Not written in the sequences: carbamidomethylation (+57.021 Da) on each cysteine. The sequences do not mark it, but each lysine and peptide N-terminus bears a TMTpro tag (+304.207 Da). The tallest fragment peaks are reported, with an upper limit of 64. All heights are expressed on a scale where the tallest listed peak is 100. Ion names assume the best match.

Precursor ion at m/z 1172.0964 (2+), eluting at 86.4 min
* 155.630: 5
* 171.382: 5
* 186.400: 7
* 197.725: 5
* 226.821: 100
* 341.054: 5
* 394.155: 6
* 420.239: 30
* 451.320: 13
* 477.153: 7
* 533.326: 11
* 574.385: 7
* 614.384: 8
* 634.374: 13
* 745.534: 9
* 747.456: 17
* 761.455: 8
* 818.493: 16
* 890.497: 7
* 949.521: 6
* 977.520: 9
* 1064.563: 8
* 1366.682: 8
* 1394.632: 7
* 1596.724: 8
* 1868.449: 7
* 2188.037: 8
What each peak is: b1 (420.239), y1 (451.320), b2 (533.326), y2 (614.384), b3 (634.374), b4 (747.456), y3 (761.455), b5 (818.493), y4 (890.497), b6 (949.521), y5 (977.520), b7 (1064.563), b10 (1366.682), y11 (1596.724)
Call: DITLAMDCAASEFYK
Probability: 99%
Alternative assignments: none in contention
Calculated monoisotopic mass: 2342.1784 Da; Error: -0.0 ppm; Intensity explained: 48%; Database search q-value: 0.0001; Observed mass: 2342.178 Da

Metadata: Enzyme: trypsin. Measurements were performed with Orbitrap Fusion Lumos as the instrument.